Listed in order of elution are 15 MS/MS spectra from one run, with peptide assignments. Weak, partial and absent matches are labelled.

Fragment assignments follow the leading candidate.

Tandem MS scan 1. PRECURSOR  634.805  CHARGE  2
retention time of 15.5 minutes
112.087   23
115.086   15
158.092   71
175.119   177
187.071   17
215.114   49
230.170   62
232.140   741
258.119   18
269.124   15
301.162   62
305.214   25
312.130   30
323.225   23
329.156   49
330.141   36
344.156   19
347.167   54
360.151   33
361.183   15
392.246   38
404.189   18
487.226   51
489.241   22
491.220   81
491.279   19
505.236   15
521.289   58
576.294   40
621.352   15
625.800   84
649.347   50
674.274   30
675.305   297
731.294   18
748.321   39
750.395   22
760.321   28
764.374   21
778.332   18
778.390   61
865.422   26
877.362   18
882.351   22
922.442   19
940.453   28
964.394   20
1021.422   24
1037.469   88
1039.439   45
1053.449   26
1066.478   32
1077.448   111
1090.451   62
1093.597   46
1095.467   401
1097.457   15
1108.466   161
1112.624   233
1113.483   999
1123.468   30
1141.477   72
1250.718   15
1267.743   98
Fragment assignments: 175.119 is y1 +R | 232.140 is y2 +G | 347.167 is y3 +N[+0.9840] | 404.189 is y4 +G | 491.220 is y5 +S | 748.321 is y7 +QE | 877.362 is y8 +E | 392.246 is b1 +[+304.2071]-S | 521.289 is b2 +E | 649.347 is b3 +Q | 778.390 is b4 +E | 865.422 is b5 +S | 922.442 is b6 +G | 1037.469 is b7 +N[+0.9840] | 158.092 is y1-NH3 | 215.114 is y2-NH3 | 329.156 is y3-H2O | 330.141 is y3-NH3 | 731.294 is y7-NH3 | 621.352 is a3 | 750.395 is a4 | 625.800 is parent-H2O^2 | 112.087 is R-NH3 immonium | 305.214 is tag ion
Match: [+304.2071]-SEQESGN[+0.9840]GR
Probability: 99%
Lower-ranked matches: none found
PTMs: a TMTpro tag on the N-terminus and deamidation on N7
Matched intensity: 36%

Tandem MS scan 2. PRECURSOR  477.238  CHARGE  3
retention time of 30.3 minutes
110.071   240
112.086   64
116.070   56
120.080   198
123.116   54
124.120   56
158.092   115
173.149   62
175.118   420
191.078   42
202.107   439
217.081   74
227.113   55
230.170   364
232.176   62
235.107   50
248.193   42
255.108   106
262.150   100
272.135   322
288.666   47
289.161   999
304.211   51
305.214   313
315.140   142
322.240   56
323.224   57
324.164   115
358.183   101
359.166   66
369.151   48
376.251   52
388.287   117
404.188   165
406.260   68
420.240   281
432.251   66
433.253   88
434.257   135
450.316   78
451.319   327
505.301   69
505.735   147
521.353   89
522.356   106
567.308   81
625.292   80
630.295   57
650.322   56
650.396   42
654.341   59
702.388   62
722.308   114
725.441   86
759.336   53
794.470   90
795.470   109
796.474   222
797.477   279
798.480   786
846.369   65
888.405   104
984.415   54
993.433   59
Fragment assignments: 175.118 is y1 +R | 289.161 is y2 +N | 404.188 is y3 +N[+0.9840] | 324.164 is y5^2 +SR | 505.735 is y8^2 +FSE | 420.240 is b1 +[+304.2071]-D | 567.308 is b2 +F | 654.341 is b3 +S | 158.092 is y1-NH3 | 272.135 is y2-NH3 | 630.295 is y5-NH3 | 759.336 is y6-NH3 | 846.369 is y7-NH3 | 993.433 is y8-NH3 | 359.166 is internal-SRN[+0.9840] | 112.086 is R-NH3 immonium | 120.080 is F immonium | 305.214 is tag ion
Match: [+304.2071]-DFSESRN[+0.9840]NR
Probability: 99%
Lower-ranked matches: none found
PTMs: a TMTpro tag on the N-terminus and deamidation on N7
Matched intensity: 39%

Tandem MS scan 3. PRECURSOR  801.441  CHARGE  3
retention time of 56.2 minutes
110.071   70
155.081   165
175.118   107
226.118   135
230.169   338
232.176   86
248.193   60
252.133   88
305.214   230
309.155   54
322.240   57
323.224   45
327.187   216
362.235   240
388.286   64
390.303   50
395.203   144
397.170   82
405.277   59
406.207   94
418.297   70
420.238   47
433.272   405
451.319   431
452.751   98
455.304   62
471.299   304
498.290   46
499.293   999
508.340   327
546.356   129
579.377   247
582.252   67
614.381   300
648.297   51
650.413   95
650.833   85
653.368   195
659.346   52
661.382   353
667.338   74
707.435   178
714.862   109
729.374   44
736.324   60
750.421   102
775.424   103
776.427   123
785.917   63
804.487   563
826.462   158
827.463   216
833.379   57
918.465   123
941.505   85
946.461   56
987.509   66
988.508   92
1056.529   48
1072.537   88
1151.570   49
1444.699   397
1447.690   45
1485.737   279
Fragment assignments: 451.319 is y1 +K[+304.2071] | 508.340 is y2 +G | 579.377 is y3 +A | 650.413 is y4 +A | 707.435 is y5 +G | 804.487 is y6 +P | 362.235 is b1 +[+304.2071]-G | 499.293 is b2 +H | 653.368 is b4 +PG | 327.187 is b4^2 | 750.421 is b5 +P | 452.751 is b7^2 +PG | 650.833 is b11^2 | 714.862 is b12^2 +Q | 1485.737 is b13 +G | 471.299 is a2 | 155.081 is internal-PG | 226.118 is internal-PGA | 252.133 is internal-PGP | 309.155 is internal-GPPG | 397.170 is internal-PP[+15.9949]GE | 406.207 is internal-PGPPG | 582.252 is internal-PP[+15.9949]GEQG | 110.071 is H immonium | 305.214 is tag ion
Match: [+304.2071]-GHPGPPGPP[+15.9949]GEQGLPGAAGK[+304.2071]
Probability: 65%
Lower-ranked matches: none found

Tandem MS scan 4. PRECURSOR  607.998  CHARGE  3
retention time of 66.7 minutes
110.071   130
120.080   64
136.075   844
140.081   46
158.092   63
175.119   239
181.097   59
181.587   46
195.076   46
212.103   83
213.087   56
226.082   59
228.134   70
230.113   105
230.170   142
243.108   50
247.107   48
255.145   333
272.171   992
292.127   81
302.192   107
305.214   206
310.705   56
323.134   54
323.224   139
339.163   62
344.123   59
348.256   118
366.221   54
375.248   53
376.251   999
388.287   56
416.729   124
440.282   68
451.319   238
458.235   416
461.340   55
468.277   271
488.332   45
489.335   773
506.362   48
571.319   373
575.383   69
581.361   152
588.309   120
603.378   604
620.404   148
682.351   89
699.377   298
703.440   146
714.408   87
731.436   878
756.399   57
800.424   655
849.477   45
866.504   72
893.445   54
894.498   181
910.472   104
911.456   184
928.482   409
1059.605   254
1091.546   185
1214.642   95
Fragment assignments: 175.119 is y1 +R | 272.171 is y2 +P | 458.235 is y4 +GE | 571.319 is y5 +L | 699.377 is y6 +Q | 800.424 is y7 +T | 928.482 is y8 +Q | 1091.546 is y9 +Y | 376.251 is b1 +[+304.2071]-A | 489.335 is b2 +L | 603.378 is b3 +N | 731.436 is b4 +Q | 894.498 is b5 +Y | 158.092 is y1-NH3 | 255.145 is y2-NH3 | 682.351 is y6-NH3 | 910.472 is y8-H2O | 911.456 is y8-NH3 | 714.408 is b4-NH3 | 348.256 is a1 | 461.340 is a2 | 575.383 is a3 | 703.440 is a4 | 866.504 is a5 | 212.103 is internal-QT-H2O | 228.134 is internal-LN | 230.113 is internal-QT | 243.108 is internal-NQ | 292.127 is internal-QY | 136.075 is Y immonium | 305.214 is tag ion
Match: [+304.2071]-ALNQYQTQLGEPR
Probability: 99%
Lower-ranked matches: none found
PTMs: a TMTpro tag on the N-terminus
Matched intensity: 76%

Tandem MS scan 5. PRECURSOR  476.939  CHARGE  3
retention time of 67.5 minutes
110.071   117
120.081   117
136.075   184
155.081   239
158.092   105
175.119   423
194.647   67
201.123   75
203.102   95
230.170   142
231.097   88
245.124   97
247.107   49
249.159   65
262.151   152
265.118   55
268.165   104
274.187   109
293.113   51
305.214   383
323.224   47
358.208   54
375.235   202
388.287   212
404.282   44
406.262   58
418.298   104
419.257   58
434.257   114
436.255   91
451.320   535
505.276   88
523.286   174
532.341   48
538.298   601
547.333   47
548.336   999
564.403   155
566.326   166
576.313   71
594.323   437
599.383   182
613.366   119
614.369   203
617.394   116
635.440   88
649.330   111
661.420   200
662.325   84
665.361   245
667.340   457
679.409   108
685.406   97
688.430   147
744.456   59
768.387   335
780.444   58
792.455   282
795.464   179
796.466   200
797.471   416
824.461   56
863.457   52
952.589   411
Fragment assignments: 175.119 is y1 +R | 262.151 is y2 +S | 375.235 is y3 +L | 538.298 is y4 +Y | 667.340 is y5 +E | 768.387 is y6 +T | 548.336 is b2 +K[+304.2071]D | 661.420 is b3 +L | 158.092 is y1-NH3 | 245.124 is y2-NH3 | 358.208 is y3-NH3 | 649.330 is y5-H2O | 863.457 is y7-H2O | 744.456 is b4-H2O | 136.075 is Y immonium | 305.214 is tag ion
Match: K[+304.2071]DLTEYLSR
Probability: 90%
Lower-ranked matches: [+304.2071]-KDLTEYLSR (10%)
PTMs: a TMTpro tag on K1
Matched intensity: 39%

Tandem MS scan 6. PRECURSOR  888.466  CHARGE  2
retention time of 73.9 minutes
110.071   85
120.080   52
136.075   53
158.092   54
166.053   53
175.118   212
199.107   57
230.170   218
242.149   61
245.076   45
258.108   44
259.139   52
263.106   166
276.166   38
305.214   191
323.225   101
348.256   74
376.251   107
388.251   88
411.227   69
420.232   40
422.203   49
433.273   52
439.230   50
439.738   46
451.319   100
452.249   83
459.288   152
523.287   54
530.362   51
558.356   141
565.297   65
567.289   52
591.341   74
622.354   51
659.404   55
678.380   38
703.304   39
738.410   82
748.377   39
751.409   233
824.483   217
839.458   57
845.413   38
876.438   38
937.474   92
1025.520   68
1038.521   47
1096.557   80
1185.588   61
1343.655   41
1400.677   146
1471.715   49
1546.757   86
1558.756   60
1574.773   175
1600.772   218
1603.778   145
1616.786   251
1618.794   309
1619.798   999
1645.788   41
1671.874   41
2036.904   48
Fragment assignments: 175.118 is y1 +R | 276.166 is y2 +T | 439.230 is y3 +Y | 567.289 is y4 +Q | 751.409 is y6 +AL | 937.474 is y8 +GE | 1038.521 is y9 +T | 1185.588 is y10 +F | 1343.655 is y12 +GT | 1400.677 is y13 +G | 376.251 is b1 +[+304.2071]-A | 433.273 is b2 +G | 591.341 is b4 +GT | 738.410 is b5 +F | 839.458 is b6 +T | 1025.520 is b8 +GE | 1096.557 is b9 +A | 158.092 is y1-NH3 | 259.139 is y2-NH3 | 422.203 is y3-NH3 | 348.256 is a1 | 258.108 is internal-GEA | 120.080 is F immonium | 136.075 is Y immonium | 305.214 is tag ion
Match: [+304.2071]-AGGTFTGEALQYTR
Probability: 99%
Lower-ranked matches: none found
PTMs: a TMTpro tag on the N-terminus
Matched intensity: 31%

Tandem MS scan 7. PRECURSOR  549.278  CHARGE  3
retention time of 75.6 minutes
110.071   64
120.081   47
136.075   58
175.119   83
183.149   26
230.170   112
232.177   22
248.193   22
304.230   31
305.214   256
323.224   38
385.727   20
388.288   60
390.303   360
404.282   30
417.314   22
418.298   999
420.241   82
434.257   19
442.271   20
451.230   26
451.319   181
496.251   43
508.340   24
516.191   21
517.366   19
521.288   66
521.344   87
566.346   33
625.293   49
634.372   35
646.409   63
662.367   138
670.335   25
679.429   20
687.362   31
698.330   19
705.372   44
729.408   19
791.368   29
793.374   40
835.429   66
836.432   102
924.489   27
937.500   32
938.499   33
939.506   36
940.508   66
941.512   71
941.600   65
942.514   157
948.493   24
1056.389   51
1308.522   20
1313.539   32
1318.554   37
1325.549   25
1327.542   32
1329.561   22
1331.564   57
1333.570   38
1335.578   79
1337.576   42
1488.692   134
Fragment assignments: 175.119 is y1 +R | 496.251 is y4 +SAY | 625.293 is y5 +E | 835.429 is y7 +PL | 420.241 is b1 +[+304.2071]-D | 662.367 is b3 +EL | 521.288 is a2 | 634.372 is a3 | 136.075 is Y immonium | 305.214 is tag ion | 836.432 is y7+i
Match: [+304.2071]-DELM[+15.9949]PLESAYR via the M+2 peak
Probability: 50%
Lower-ranked matches: none found

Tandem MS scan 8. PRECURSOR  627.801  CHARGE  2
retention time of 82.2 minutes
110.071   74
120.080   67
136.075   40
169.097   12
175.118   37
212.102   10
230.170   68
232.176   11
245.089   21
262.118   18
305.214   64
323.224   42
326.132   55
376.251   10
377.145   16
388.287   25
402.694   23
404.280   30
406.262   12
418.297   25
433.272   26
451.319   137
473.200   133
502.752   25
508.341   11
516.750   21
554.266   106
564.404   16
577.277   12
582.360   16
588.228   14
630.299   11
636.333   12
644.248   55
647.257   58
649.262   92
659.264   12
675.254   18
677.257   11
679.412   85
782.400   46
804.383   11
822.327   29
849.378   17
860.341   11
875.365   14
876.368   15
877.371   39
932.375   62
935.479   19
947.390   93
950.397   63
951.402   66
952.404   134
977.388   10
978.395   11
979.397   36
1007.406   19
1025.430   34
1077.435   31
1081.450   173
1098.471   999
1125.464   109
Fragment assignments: 473.200 is y4 | 588.228 is y5 +D | 659.264 is y6 +A | 822.327 is y7 +Y | 433.272 is b1 +[+304.2071]-Q | 782.400 is b4 +YAD | 120.080 is F immonium | 136.075 is Y immonium | 305.214 is tag ion
Match: [+304.2071]-QYADVEGF with a sodium ion in place of a proton (+21.982 Da) (unlocalised)
Probability: 40%
Lower-ranked matches: none found

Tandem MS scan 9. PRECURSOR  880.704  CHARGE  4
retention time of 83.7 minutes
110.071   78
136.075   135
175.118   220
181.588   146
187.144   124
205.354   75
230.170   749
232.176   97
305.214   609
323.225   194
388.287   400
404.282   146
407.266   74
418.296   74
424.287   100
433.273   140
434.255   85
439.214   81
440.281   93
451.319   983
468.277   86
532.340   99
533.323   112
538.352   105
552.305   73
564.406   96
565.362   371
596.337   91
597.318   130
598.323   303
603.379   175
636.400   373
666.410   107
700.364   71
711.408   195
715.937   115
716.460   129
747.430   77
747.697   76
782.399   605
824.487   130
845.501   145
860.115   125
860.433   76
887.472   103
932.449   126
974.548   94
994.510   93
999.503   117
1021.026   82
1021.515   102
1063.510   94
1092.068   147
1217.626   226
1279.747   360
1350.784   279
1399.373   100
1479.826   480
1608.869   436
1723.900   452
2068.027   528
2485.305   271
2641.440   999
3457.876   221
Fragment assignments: 451.319 is y1 +K[+304.2071] | 565.362 is y2 +N | 636.400 is y3 +A | 994.510 is y6 +DDQ | 404.282 is b1 +[+304.2071]-V | 533.323 is b2 +E | 1279.747 is b6 | 1350.784 is b7 +A | 1479.826 is b8 +E | 1608.869 is b9 +E | 1723.900 is b10 +N[+0.9840] | 2068.027 is b14 | 747.430 is y4-NH3 | 305.214 is tag ion
Match: [+304.2071]-VEEANK[+304.2071]AEEN[+0.9840]GSEALMTLDDQANK[+304.2071]
Probability: 90%
Lower-ranked matches: none found
PTMs: a TMTpro tag on the N-terminus, a TMTpro tag on K6, deamidation on N10 and a TMTpro tag on K24
Matched intensity: 38%

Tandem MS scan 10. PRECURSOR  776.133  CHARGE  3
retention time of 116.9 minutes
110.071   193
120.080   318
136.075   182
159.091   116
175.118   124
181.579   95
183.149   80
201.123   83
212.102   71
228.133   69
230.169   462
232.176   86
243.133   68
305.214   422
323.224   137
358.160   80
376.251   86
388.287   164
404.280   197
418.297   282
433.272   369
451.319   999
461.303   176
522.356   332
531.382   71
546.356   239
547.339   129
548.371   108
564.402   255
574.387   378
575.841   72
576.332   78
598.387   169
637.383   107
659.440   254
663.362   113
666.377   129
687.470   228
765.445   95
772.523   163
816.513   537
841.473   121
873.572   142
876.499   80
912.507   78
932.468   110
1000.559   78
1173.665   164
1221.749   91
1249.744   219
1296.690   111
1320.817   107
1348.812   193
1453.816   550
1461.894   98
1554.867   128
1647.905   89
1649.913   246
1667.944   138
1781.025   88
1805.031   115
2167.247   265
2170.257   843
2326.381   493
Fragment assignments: none made
Match: no confident match

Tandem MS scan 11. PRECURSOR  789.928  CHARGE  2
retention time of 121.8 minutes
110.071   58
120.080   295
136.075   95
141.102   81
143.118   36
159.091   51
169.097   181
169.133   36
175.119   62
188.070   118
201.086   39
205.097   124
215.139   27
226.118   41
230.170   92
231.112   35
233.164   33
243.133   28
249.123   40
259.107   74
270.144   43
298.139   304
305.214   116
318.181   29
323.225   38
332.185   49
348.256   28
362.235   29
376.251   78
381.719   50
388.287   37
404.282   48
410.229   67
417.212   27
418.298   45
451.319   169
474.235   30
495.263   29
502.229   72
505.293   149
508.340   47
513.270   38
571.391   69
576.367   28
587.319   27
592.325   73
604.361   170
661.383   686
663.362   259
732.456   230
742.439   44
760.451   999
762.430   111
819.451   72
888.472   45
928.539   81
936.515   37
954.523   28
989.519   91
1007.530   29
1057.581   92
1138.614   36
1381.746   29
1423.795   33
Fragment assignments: 205.097 is y1 +W | 318.181 is y2 +I | 376.251 is b1 +[+304.2071]-A | 505.293 is b2 +E | 604.361 is b3 +V | 661.383 is b4 +G | 760.451 is b5 +V | 928.539 is b7 +PA | 1057.581 is b8 +E | 742.439 is b5-H2O | 348.256 is a1 | 576.367 is a3 | 732.456 is a5 | 141.102 is internal-PA-CO | 169.097 is internal-PA | 201.086 is internal-AE | 298.139 is internal-PAE | 502.229 is internal-PAEFG | 120.080 is F immonium | 159.091 is W immonium | 305.214 is tag ion
Match: [+304.2071]-AEVGVPAEFGIW
Probability: 99%
Lower-ranked matches: none found
PTMs: a TMTpro tag on the N-terminus
Matched intensity: 61%

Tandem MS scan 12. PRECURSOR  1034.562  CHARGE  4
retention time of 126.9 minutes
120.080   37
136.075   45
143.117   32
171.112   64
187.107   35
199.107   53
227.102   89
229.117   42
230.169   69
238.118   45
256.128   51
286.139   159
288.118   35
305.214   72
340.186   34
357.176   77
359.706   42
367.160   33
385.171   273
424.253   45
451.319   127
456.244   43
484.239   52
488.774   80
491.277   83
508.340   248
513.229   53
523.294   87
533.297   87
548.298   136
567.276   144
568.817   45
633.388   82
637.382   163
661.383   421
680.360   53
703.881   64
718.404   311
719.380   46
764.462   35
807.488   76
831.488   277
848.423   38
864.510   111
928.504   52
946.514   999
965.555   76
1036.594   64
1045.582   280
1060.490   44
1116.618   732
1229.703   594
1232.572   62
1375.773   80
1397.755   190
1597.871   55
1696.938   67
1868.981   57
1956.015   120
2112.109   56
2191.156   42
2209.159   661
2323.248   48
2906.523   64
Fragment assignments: 451.319 is y1 +K[+304.2071] | 508.340 is y2 +G | 637.382 is y3 +E | 807.488 is y5 +GL | 864.510 is y6 +G | 965.555 is y7 +T | 1036.594 is y8 +A | 1397.755 is y11 +PE[+21.9819]I | 1597.871 is y13 +SL | 1696.938 is y14 +V | 1868.981 is y16 +GD | 1956.015 is y17 +S | 2112.109 is y19 +GV | 2209.159 is y20 +P | 2906.523 is y27 | 491.277 is b2 +[+304.2071]-GE | 548.298 is b3 +G | 661.383 is b4 +I | 718.404 is b5 +G | 831.488 is b6 +L | 946.514 is b7 +D | 1045.582 is b8 +V | 1116.618 is b9 +A | 1229.703 is b10 +L | 2191.156 is y20-H2O | 928.504 is b7-H2O | 633.388 is a4 | 143.117 is internal-GI-CO | 171.112 is internal-GI | 187.107 is internal-VS | 199.107 is internal-PT | 229.117 is internal-LD | 238.118 is internal-PTG-H2O | 256.128 is internal-PTG | 286.139 is internal-GLD | 288.118 is internal-TGE | 357.176 is internal-EGIG | 385.171 is internal-PTGE | 484.239 is internal-PTGEV | 513.229 is internal-PGVSGD | 305.214 is tag ion
Match: [+304.2071]-GEGIGLDVALPTGEVTLPGVSGDVSLPEIATGGLEGK[+304.2071] with a sodium ion in place of a proton (+21.982 Da); the site is not settled
Probability: 90%
Lower-ranked matches: none found

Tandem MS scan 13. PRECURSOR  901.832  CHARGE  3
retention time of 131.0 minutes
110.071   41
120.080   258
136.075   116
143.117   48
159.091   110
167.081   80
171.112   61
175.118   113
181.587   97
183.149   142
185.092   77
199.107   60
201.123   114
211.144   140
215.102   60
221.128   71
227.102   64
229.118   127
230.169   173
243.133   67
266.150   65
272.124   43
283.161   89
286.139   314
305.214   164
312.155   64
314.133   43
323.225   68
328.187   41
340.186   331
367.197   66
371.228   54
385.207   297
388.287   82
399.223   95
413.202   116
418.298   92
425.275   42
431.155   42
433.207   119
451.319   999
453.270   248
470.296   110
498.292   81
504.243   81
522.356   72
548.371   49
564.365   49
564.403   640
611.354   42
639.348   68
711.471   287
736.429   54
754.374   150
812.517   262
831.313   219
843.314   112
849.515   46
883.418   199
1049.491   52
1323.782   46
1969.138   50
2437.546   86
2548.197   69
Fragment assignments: 451.319 is y1 +K[+304.2071] | 564.403 is y2 +L | 711.471 is y3 +F | 812.517 is y4 +T | 1323.782 is y9 | 215.102 is b2 +VD | 328.187 is b3 +L | 385.207 is b4 +G | 498.292 is b5 +I | 367.197 is b4-H2O | 470.296 is a5 | 286.139 is internal-DLG | 314.133 is internal-EPS | 340.186 is internal-PLE | 399.223 is internal-DLGI | 413.202 is internal-EPSV | 431.155 is internal-WDE | 453.270 is internal-IPLE | 639.348 is internal-PLELW | 754.374 is internal-PLELWD | 120.080 is F immonium | 159.091 is W immonium | 305.214 is tag ion
Match: VDLGIPLELWDEPSVEVTFLK[+304.2071]
Probability: 90%
Lower-ranked matches: none found
PTMs: a TMTpro tag on K21
Matched intensity: 58%

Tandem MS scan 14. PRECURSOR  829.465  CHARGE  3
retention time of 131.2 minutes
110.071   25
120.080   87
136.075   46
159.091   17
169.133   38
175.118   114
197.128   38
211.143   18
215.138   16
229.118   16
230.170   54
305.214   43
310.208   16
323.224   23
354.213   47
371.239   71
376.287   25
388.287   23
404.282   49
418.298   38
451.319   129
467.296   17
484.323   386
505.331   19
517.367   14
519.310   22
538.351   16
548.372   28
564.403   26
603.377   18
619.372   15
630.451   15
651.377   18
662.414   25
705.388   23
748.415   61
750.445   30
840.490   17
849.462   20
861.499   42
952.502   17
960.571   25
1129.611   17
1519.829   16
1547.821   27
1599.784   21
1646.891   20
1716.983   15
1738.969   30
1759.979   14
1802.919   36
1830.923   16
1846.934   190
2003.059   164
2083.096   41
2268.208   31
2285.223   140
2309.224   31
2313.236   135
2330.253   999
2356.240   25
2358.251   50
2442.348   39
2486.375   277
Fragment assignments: none made
Match: unassigned

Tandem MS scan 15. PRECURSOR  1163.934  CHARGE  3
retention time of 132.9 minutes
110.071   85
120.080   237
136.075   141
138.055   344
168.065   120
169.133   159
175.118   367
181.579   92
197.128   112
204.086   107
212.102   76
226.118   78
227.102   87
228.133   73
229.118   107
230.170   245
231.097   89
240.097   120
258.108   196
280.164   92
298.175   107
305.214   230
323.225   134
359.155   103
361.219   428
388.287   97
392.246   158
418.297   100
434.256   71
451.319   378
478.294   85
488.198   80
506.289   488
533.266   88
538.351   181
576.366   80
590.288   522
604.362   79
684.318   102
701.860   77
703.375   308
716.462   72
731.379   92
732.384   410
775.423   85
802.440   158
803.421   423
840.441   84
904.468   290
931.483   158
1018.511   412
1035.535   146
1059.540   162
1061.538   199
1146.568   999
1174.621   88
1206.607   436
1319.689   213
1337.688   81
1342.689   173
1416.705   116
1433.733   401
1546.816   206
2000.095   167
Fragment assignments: 175.118 is y1 +R | 361.219 is y3 +SV | 533.266 is y5 +GD | 590.288 is y6 +G | 703.375 is y7 +I | 802.440 is y8 +V | 931.483 is y9 +E | 1059.540 is y10 +Q | 1206.607 is y11 +F | 1319.689 is y12 +L | 1433.733 is y13 +N | 1546.816 is y14 +L | 392.246 is b1 +[+304.2071]-S | 506.289 is b2 +N | 732.384 is b4 +PE | 803.421 is b5 +A | 904.468 is b6 +T | 1018.511 is b7 +N | 1146.568 is b8 +Q | 1342.689 is b10 +PV | 1416.705 is y13-NH3 | 478.294 is a2 | 775.423 is a5 | 169.133 is internal-PV-CO | 197.128 is internal-PV | 212.102 is internal-NP | 226.118 is internal-QP | 227.102 is internal-PE | 228.133 is internal-LN | 229.118 is internal-EV | 231.097 is internal-TE | 240.097 is internal-EQ-H2O | 258.108 is internal-EQ | 280.164 is internal-PVT-H2O | 298.175 is internal-PVT | 359.155 is internal-TEQ | 488.198 is internal-TEQE | 684.318 is internal-PVTEQE | 120.080 is F immonium | 305.214 is tag ion
Match: [+304.2071]-SNPEATNQPVTEQEILNLFQEVIGGDSVR via the M+1 peak
Probability: 99%
Lower-ranked matches: none found
PTMs: a TMTpro tag on the N-terminus
Matched intensity: 74%

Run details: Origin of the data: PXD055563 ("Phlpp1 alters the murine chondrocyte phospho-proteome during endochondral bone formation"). Species: Mus musculus. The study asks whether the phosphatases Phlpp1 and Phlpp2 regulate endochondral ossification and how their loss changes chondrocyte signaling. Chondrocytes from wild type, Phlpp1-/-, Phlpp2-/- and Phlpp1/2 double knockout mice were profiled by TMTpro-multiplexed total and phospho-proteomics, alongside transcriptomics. Conditions of this sample: material: chondrocytes; extract: total protein (unenriched); fraction: 02. Digestion of the proteins employed trypsin. Acquisition instrument: Orbitrap Fusion Lumos.